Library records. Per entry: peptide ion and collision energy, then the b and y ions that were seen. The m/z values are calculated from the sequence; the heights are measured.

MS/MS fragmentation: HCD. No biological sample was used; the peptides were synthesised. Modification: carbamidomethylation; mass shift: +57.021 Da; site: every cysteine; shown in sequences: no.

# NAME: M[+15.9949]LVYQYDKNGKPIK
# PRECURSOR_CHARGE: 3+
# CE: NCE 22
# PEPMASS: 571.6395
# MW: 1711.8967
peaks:
{147.113, 5} [y1]
{261.127, 26} [b2]
{357.250, 3} [y3]
{360.195, 22} [b3]
{392.756, 5} [y7²⁺]
{450.269, 1} [y8²⁺]
{531.801, 3} [y9²⁺]
{542.366, 1} [y5]
{595.830, 6} [y10²⁺]
{651.317, 1} [b5]
{656.409, 3} [y6]
{677.362, 69} [y11²⁺]
{726.896, 100} [y12²⁺]
{783.438, 19} [y13²⁺]
{929.407, 2} [b7]
{1062.594, 2} [y9]

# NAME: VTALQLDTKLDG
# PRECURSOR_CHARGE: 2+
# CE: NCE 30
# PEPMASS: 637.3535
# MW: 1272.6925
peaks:
{191.066, 25} [y2]
{201.123, 63} [b2]
{272.160, 53} [b3]
{304.150, 6} [y3]
{385.245, 35} [b4]
{432.245, 22} [y4]
{445.235, 10} [y8²⁺]
{501.777, 12} [y9²⁺]
{513.303, 24} [b5]
{533.293, 53} [y5]
{599.838, 6} [b11²⁺]
{626.387, 12} [b6]
{648.320, 65} [y6]
{741.414, 8} [b7]
{761.404, 100} [y7]
{842.462, 8} [b8]
{889.463, 75} [y8]
{970.557, 14} [b9]
{1002.547, 45} [y9]
{1073.584, 55} [y10]
{1083.641, 12} [b10]
{1174.631, 12} [y11]

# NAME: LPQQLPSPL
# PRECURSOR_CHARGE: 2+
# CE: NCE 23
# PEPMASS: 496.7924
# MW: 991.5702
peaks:
{132.102, 7} [y1]
{211.144, 1} [b2]
{229.155, 100} [y2]
{316.187, 4} [y3]
{339.203, 2} [b3]
{413.239, 19} [y4]
{467.261, 12} [b4]
{526.324, 2} [y5]
{580.345, 37} [b5]
{677.398, 4} [b6]
{764.430, 71} [b7]

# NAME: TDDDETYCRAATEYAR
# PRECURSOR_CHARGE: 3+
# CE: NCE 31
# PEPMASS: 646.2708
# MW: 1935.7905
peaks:
{175.119, 12} [y1]
{217.082, 27} [b2]
{246.156, 1} [y2]
{332.109, 8} [b3]
{409.219, 8} [y3]
{447.136, 5} [b4]
{469.246, 5} [y8²⁺]
{538.262, 4} [y4]
{549.261, 13} [y9²⁺]
{576.178, 1} [b5]
{630.793, 29} [y10²⁺]
{639.310, 10} [y5]
{681.317, 56} [y11²⁺]
{710.347, 5} [y6]
{745.838, 49} [y12²⁺]
{781.384, 7} [y7]
{803.352, 48} [y13²⁺]
{860.865, 100} [y14²⁺]
{918.379, 46} [y15²⁺]

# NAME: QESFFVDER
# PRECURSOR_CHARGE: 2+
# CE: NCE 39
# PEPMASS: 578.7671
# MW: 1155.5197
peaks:
{175.119, 27} [y1]
{258.108, 5} [b2]
{304.162, 100} [y2]
{345.140, 2} [b3]
{419.188, 13} [y3]
{518.257, 15} [y4]
{665.325, 28} [y5]
{812.394, 8} [y6]
{899.426, 21} [y7]
{1028.468, 3} [y8]

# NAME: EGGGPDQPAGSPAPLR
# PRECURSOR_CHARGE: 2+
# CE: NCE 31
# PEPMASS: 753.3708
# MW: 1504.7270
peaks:
{175.119, 4} [y1]
{301.114, 1} [b4]
{385.256, 11} [y3]
{398.167, 3} [b5]
{433.248, 2} [y9²⁺]
{456.293, 2} [y4]
{513.194, 2} [b6]
{553.346, 19} [y5]
{603.317, 5} [y12²⁺]
{631.828, 2} [y13²⁺]
{640.378, 6} [y6]
{641.253, 4} [b7]
{697.399, 15} [y7]
{768.436, 8} [y8]
{865.489, 100} [y9]
{993.548, 9} [y10]
{1108.575, 2} [y11]
{1121.486, 1} [b13]
{1205.627, 4} [y12]

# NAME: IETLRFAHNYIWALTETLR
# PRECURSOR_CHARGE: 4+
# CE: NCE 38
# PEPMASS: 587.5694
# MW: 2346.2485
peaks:
{175.119, 24} [y1]
{243.134, 7} [b2]
{288.203, 8} [y2]
{310.174, 4} [y5²⁺]
{389.251, 32} [y3]
{484.769, 22} [b8²⁺]
{518.293, 37} [y4]
{541.791, 100} [b9²⁺]
{613.367, 3} [b5]
{619.341, 84} [y5]
{623.322, 84} [b10²⁺]
{679.864, 30} [b11²⁺]
{687.358, 3} [b17³⁺]
{732.425, 26} [y6]
{758.899, 5} [y12²⁺]
{772.904, 8} [b12²⁺]
{803.462, 15} [y7]
{808.423, 44} [b13²⁺]
{831.472, 16} [b7]
{968.531, 13} [b8]
{989.541, 7} [y8]
{1082.574, 4} [b9]
{1245.637, 4} [b10]
{1358.722, 4} [b11]

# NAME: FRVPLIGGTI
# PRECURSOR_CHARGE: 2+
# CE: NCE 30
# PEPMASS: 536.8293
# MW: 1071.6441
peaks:
{132.102, 35} [y1]
{233.150, 31} [y2]
{304.177, 12} [b2]
{347.193, 3} [y4]
{363.737, 3} [b6²⁺]
{392.247, 9} [b7²⁺]
{403.245, 16} [b3]
{420.758, 8} [b8²⁺]
{460.277, 4} [y5]
{471.282, 10} [b9²⁺]
{613.382, 43} [b5]
{670.413, 10} [y7]
{726.466, 100} [b6]
{769.482, 3} [y8]
{783.488, 43} [b7]
{840.509, 60} [b8]
{941.557, 35} [b9]

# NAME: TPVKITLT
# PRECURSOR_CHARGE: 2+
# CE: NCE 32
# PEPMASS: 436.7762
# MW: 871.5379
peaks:
{120.066, 100} [y1]
{199.108, 24} [b2]
{233.150, 14} [y2]
{270.181, 10} [b5²⁺]
{298.176, 13} [b3]
{320.705, 6} [b6²⁺]
{334.197, 2} [y3]
{377.247, 23} [b7²⁺]
{386.252, 69} [y7²⁺]
{426.271, 19} [b4]
{539.355, 35} [b5]
{575.376, 25} [y5]
{640.403, 35} [b6]
{674.445, 22} [y6]
{753.487, 13} [b7]
{771.497, 9} [y7]

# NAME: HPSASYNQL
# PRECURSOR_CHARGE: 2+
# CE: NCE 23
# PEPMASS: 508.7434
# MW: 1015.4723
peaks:
{132.102, 29} [y1]
{235.119, 18} [b2]
{260.160, 25} [y2]
{322.151, 12} [b3]
{374.203, 8} [y3]
{379.167, 76} [b7²⁺]
{393.188, 14} [b4]
{443.196, 68} [b8²⁺]
{480.220, 70} [b5]
{643.283, 100} [b6]
{757.326, 93} [b7]
{885.385, 74} [b8]

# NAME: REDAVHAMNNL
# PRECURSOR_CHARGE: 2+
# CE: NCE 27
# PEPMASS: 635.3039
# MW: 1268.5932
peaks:
{246.145, 10} [y2]
{354.675, 25} [b6²⁺]
{360.188, 13} [y3]
{390.193, 49} [b7²⁺]
{401.178, 14} [b3]
{455.714, 24} [b8²⁺]
{472.215, 6} [b4]
{491.228, 14} [y4]
{512.735, 65} [b9²⁺]
{562.265, 13} [y5]
{569.757, 100} [b10²⁺]
{571.283, 42} [b5]
{699.324, 32} [y6]
{708.342, 47} [b6]
{779.379, 28} [b7]
{910.420, 32} [b8]
{1024.463, 8} [b9]

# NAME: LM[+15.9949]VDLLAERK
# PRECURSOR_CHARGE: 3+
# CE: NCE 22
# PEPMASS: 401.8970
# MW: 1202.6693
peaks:
{147.113, 2} [y1]
{152.111, 5} [y2²⁺]
{252.150, 9} [y4²⁺]
{261.127, 13} [b2]
{303.214, 4} [y2]
{308.692, 7} [y5²⁺]
{360.195, 3} [b3]
{365.235, 15} [y6²⁺]
{422.748, 12} [y7²⁺]
{432.257, 14} [y3]
{472.282, 100} [y8²⁺]
{475.222, 17} [b4]
{503.294, 67} [y4]
{545.800, 85} [y9²⁺]
{588.306, 28} [b5]
{616.378, 11} [y5]
{701.390, 3} [b6]
{729.462, 4} [y6]
{844.489, 4} [y7]

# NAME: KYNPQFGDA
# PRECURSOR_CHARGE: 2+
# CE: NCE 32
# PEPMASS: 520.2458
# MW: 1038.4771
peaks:
{205.082, 59} [y2]
{252.134, 8} [b4²⁺]
{262.103, 18} [y3]
{292.166, 22} [b2]
{316.164, 14} [b5²⁺]
{389.698, 7} [b6²⁺]
{406.208, 100} [b3]
{409.172, 31} [y4]
{631.320, 86} [b5]
{634.283, 60} [y6]
{778.388, 19} [b6]
{835.410, 17} [b7]
{950.437, 36} [b8]